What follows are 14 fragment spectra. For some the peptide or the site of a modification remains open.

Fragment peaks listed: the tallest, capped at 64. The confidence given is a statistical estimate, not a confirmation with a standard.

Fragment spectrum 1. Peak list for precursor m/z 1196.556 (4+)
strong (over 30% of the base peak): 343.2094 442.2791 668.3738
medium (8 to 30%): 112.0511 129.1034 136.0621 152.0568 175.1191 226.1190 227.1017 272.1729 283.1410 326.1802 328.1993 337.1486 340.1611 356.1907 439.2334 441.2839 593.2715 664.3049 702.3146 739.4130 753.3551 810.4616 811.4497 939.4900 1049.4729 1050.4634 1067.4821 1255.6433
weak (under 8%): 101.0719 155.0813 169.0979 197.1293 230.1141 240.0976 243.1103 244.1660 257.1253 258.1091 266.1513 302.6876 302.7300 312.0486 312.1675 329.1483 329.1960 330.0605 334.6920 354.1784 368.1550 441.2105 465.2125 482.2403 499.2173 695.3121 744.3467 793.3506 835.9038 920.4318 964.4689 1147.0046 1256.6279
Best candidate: no peptide assigned
Observed mass: 4782.195 Da

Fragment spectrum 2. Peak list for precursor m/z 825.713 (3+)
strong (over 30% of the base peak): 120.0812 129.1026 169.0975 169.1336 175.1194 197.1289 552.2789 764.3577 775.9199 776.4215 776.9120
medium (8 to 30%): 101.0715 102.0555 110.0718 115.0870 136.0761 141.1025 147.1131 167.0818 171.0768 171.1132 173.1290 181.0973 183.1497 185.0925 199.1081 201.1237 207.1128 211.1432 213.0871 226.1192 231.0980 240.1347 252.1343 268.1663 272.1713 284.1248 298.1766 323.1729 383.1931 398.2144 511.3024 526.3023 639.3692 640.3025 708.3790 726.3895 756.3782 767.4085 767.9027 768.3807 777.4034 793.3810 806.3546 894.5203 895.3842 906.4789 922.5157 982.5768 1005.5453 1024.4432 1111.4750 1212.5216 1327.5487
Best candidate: RAS[Phospho]TIQSPVKDTSEMPDTFER
Conf.: 55%
Other possibilities: RAST[Phospho]IQSPVKDTSEMPDTFER (35%); RASTIQS[Phospho]PVKDTSEMPDTFER (5%)
Positional isomers that this scan does not fully resolve.
Observed mass: 2474.117 Da
Peak identities (top candidate):
175.1194,y1
764.3577,y6
120.0812,imm F
552.2789,y4
398.2144,b4-H3PO4
102.0555,imm E
1327.5487,y11
511.3024,b5-H3PO4
726.3895,b7-H3PO4
922.5157,b9-H3PO4
226.1192,y3++
806.3546,b7-H2O
1212.5216,y10
1111.4750,y9
101.0715,imm Q
1024.4432,y8

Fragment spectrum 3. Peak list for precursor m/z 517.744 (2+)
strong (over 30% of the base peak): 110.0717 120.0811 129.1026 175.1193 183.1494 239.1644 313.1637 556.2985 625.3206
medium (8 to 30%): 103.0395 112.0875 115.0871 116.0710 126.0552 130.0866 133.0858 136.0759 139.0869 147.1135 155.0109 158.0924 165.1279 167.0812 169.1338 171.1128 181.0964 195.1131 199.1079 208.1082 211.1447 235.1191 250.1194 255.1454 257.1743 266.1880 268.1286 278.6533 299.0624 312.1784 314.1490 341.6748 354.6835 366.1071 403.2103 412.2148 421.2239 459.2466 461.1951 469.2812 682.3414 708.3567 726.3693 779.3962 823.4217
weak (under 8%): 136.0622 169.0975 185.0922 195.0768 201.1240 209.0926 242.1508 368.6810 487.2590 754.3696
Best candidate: LPTS[Phospho]PFHR
Conf.: 99%
Mods: phosphorylation on S4; Observed mass: 1033.473 Da; Residues whose order the peaks leave open: L1-P2, T3-S4
Peak identities:
175.1193,y1
313.1637,y5-H3PO4++
556.2985,y4
110.0717,imm H
183.1494,a2
120.0811,imm F
312.1784,y2
726.3693,y6-H3PO4
171.1128,int. PT-CO
211.1447,b2
112.0875,imm R-NH3
181.0964,int. PT-H2O
158.0924,y1-NH3
412.2148,y7-H3PO4++
823.4217,y7-H3PO4
459.2466,y3
199.1079,int. PT
278.6533,y4++
366.1071,int. PTS[Phospho]

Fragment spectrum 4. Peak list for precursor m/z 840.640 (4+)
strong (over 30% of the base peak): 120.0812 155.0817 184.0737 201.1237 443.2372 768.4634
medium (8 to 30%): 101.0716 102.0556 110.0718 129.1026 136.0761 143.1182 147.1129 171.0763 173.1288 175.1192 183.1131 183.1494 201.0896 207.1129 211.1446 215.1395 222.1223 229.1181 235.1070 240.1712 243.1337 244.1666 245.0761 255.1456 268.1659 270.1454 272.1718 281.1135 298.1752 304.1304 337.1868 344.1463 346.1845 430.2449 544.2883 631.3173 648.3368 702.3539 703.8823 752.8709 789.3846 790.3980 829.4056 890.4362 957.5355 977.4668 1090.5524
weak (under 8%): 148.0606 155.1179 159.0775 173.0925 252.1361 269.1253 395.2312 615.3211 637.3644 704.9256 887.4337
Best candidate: unassigned
Observed mass: 3358.531 Da

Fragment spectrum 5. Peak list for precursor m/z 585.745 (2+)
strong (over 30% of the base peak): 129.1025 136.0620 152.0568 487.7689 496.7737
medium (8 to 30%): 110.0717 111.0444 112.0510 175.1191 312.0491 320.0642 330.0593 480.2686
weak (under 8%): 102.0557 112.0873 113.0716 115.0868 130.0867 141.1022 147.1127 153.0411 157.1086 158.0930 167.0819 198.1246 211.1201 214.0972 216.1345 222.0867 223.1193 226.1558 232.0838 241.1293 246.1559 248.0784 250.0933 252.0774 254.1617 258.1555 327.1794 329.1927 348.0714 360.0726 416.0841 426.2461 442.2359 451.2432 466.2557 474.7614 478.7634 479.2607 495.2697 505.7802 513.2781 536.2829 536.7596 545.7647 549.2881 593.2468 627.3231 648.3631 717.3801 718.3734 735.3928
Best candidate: TRS[Phospho]VS[Phospho]PHAR
Conf.: 90%
Other possibilities: T[Phospho]RSVS[Phospho]PHAR (10%)
Positional isomers that this scan does not fully resolve.
Mods: phosphorylation on S3 and phosphorylation on S5; Observed mass: 1169.475 Da; Residues whose order the peaks leave open: T1-R2, S3-S5, P6-H7
Peak identities (top candidate):
175.1191,y1
480.2686,y4
110.0717,imm H
536.7596,prec-H3PO4++
241.1293,b2-NH3
112.0873,imm R-NH3
258.1555,b2
246.1559,y2
593.2468,b5-H3PO4
327.1794,b3-H3PO4
549.2881,y5-H3PO4
426.2461,b4-H3PO4
157.1086,y1-H2O
158.0930,y1-NH3
648.3631,y6-H3PO4

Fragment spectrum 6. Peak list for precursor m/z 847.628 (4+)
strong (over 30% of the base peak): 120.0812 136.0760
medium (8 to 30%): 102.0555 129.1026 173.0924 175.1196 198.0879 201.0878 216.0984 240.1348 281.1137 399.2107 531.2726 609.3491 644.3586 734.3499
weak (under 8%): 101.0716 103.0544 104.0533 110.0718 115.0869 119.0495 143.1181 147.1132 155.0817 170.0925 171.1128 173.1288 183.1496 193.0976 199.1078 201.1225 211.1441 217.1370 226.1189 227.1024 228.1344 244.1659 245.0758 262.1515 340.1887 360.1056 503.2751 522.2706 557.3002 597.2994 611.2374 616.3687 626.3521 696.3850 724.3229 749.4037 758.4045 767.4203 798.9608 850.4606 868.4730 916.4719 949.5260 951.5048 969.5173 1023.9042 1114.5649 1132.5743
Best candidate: none found
Observed mass: 3386.483 Da

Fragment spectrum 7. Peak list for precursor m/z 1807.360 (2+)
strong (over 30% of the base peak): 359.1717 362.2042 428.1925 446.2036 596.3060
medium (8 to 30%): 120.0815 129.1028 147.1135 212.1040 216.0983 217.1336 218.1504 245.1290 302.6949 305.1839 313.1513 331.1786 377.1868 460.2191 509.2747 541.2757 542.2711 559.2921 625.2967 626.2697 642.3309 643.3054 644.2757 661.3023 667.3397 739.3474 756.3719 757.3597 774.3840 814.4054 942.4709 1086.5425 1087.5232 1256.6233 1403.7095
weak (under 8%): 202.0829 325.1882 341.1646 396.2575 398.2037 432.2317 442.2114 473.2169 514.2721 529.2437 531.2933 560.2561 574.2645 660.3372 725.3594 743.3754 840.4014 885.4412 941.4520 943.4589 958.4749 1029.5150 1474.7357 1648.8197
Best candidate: no confident match
Observed mass: 3612.705 Da

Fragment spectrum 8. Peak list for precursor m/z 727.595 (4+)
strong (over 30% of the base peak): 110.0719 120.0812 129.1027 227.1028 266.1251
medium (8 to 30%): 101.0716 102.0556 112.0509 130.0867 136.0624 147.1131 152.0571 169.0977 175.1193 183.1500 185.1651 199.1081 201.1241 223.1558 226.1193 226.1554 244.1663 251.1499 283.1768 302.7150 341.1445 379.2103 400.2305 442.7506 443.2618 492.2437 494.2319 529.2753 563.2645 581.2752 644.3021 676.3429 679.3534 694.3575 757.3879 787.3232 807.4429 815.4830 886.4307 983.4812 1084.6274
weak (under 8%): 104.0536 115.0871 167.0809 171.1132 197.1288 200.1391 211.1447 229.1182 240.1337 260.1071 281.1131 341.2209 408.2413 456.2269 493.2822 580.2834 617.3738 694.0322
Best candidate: no reliable match
Observed mass: 2906.351 Da

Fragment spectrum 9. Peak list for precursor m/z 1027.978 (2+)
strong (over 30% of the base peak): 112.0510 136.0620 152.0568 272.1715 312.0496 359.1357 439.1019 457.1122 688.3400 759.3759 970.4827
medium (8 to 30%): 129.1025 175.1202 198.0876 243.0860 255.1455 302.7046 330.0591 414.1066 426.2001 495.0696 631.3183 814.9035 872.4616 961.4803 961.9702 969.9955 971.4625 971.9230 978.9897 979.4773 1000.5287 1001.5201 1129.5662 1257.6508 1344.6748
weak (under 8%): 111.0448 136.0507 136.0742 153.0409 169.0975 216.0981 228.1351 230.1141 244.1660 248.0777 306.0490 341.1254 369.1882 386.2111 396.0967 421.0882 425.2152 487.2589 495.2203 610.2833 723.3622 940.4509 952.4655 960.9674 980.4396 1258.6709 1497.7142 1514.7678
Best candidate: QSINS[Phospho]TSKEQLAGGSTNPR
Conf.: 90%
Other possibilities: QSINST[Phospho]SKEQLAGGSTNPR (5%)
Positional isomers that this scan does not fully resolve.
Mods: phosphorylation on S5; Observed mass: 2053.941 Da; Residues whose order the peaks leave open: Q1-S2, I3-S5, G14-S15
Peak identities (top candidate):
688.3400,y7
759.3759,y8
272.1715,y2
1129.5662,y11
872.4616,y9
1000.5287,y10
978.9897,prec-H3PO4++
175.1202,y1
814.9035,y16-H3PO4++
1257.6508,y12
1344.6748,y13
255.1455,y2-NH3
426.2001,b4-NH3
631.3183,y6
1001.5201,y10 isotope
198.0876,b2-H2O
979.4773,prec-H3PO4++ isotope
425.2152,b4-H2O
369.1882,y3-NH3
216.0981,b2
1514.7678,y15-H3PO4
723.3622,y14++
386.2111,y3
487.2589,y4
1258.6709,y12 isotope

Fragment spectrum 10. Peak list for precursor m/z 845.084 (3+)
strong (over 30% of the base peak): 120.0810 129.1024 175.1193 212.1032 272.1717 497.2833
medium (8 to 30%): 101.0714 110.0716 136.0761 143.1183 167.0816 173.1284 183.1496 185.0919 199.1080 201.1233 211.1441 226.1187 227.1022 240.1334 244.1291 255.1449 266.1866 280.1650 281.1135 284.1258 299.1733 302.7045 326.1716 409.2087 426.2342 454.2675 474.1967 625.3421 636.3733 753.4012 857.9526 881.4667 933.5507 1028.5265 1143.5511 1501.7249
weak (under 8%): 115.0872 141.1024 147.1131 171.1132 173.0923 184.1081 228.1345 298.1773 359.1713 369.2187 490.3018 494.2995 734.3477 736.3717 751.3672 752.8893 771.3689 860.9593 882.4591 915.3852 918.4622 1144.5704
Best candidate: KDS[Phospho]IPLPSLPNFDFQQQPQPR picked at isotope +1
Conf.: 98%
Mods: phosphorylation on S3; Observed mass: 2532.230 Da (M+1 peak); Residues whose order the peaks leave open: K1-D2, S3-L6, P7-L9, P10-F12, P18-Q19
Peak identities:
120.0810,imm F
497.2833,y4
272.1717,y2
175.1193,y1
212.1032,int. PN
227.1022,b2-NH3
753.4012,y6
426.2342,b4-H3PO4
167.0816,int. PS-H2O
244.1291,b2
636.3733,b6-H3PO4
201.1233,int. SL
474.1967,int. PNFD
226.1187,b2-H2O
881.4667,y7
280.1650,int. LPS-H2O
625.3421,y5
1028.5265,y8
255.1449,y2-NH3
173.1284,int. SL-CO
183.1496,int. IP-CO
1143.5511,y9
185.0919,int. PS
211.1441,int. IP
933.5507,b9-H3PO4
101.0714,imm Q
1501.7249,y12
298.1773,int. LPS
359.1713,int. PNF
1144.5704,y9 isotope
184.1081,int. PN-CO
751.3672,y12++
882.4591,y7 isotope
734.3477,b6
736.3717,y6-NH3

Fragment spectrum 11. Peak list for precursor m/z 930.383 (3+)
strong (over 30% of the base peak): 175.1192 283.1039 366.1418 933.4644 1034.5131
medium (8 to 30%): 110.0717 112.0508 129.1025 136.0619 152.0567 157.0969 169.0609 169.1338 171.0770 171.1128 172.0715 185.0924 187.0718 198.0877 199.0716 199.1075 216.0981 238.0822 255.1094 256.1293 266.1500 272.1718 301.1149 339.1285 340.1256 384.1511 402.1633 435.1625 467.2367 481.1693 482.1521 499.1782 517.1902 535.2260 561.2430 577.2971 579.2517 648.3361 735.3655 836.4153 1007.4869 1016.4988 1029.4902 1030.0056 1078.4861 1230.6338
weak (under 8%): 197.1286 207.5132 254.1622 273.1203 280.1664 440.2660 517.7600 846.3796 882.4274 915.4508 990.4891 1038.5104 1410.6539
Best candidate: none found
Observed mass: 2788.127 Da

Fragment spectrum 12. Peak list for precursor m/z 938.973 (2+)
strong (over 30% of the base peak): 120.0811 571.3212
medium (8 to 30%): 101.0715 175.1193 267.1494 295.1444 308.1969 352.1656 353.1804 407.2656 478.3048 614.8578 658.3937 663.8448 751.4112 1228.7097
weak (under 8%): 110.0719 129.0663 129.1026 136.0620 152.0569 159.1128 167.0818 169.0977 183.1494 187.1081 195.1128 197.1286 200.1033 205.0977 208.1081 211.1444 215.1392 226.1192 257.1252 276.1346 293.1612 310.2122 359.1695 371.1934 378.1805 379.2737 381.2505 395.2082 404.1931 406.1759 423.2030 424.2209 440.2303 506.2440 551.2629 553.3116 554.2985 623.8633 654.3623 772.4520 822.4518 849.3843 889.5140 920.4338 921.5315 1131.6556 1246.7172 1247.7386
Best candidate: FFGAQPPLVAPT[Phospho]PPTTR
Conf.: 98%
Mods: phosphorylation on T12; Observed mass: 1875.931 Da; Residues whose order the peaks leave open: P6-A10, P11-T12, P13-T16
Peak identities:
571.3212,y5
120.0811,imm F
352.1656,b3
267.1494,a2
1228.7097,y12-H3PO4
751.4112,y7-H3PO4
295.1444,b2
407.2656,int. PPLV
101.0715,imm Q
614.8578,y12-H3PO4++
478.3048,int. PPLVA
175.1193,y1
308.1969,int. PPL
663.8448,y12++
183.1494,int. PL-CO
129.0663,int. GA
257.1252,int. GAQ
395.2082,a4
211.1444,int. PL
200.1033,int. AQ
276.1346,int. FGA
404.1931,int. FGAQ
822.4518,y8-H3PO4
423.2030,b4
310.2122,int. PLV
1131.6556,y11-H3PO4
849.3843,y7
205.0977,int. FG
553.3116,y5-H2O
554.2985,y5-NH3
195.1128,int. PP
169.0977,int. AP
226.1192,int. QP
551.2629,b5
381.2505,int. PLVA
654.3623,y6-H3PO4

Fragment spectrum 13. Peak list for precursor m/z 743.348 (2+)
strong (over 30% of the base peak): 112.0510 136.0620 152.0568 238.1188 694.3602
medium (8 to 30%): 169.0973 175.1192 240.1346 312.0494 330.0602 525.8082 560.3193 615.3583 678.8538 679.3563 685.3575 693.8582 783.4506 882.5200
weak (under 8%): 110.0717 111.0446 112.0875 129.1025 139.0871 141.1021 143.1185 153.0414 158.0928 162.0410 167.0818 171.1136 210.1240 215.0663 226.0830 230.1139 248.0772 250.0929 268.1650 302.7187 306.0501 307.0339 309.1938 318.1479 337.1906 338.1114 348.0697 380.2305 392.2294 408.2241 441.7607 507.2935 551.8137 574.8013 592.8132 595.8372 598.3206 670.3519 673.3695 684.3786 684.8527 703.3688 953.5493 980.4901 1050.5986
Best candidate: VAS[Phospho]PAVVS[Phospho]PGTGKR
Conf.: 99%
Mods: phosphorylation on S3 and phosphorylation on S8; Observed mass: 1484.681 Da; Residues whose order the peaks leave open: V1-A2, P4-A5, V6-S8, P9-K13
Peak identities:
694.3602,prec-H3PO4++
615.3583,y6
175.1192,y1
783.4506,y8-H3PO4
882.5200,y9-H3PO4
525.8082,y11-H3PO4++
240.1346,b3-H3PO4
337.1906,b4-H3PO4
684.3786,y7-H3PO4
408.2241,b5-H3PO4
268.1650,int. PAV
507.2935,b6-H3PO4
441.7607,y9-H3PO4++
171.1136,b2
1050.5986,y11-H3PO4
953.5493,y10-H3PO4
143.1185,a2
112.0875,imm R-NH3
338.1114,b3
392.2294,y8-H3PO4++
574.8013,y11++
158.0928,y1-NH3
980.4901,y9

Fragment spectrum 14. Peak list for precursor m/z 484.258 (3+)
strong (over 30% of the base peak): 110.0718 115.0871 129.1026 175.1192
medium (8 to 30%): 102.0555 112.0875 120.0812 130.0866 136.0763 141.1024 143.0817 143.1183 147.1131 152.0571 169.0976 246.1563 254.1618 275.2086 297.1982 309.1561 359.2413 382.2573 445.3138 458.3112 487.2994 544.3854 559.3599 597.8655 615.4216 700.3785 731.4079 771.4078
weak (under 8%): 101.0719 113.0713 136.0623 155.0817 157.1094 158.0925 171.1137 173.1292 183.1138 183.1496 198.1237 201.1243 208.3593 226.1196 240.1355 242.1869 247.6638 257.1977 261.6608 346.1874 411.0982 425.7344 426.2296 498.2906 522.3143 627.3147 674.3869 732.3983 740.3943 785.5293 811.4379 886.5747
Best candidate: RPKS[Phospho]AVGDTVIAR picked at isotope +1
Conf.: 99%
Mods: phosphorylation on S4; Observed mass: 1449.752 Da (M+1 peak); Residues whose order the peaks leave open: R1-P2, S4-V6
Peak identities:
175.1192,y1
731.4079,y7
359.2413,y3
559.3599,y5
254.1618,b2
382.2573,b3
458.3112,y4
246.1563,y2
112.0875,imm R-NH3
522.3143,b5-H3PO4
158.0925,y1-NH3
261.6608,b5-H3PO4++
157.1094,y1-H2O
674.3869,y6

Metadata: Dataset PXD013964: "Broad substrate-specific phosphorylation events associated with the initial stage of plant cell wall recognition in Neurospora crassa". The sample analysed here came from Neurospora crassa. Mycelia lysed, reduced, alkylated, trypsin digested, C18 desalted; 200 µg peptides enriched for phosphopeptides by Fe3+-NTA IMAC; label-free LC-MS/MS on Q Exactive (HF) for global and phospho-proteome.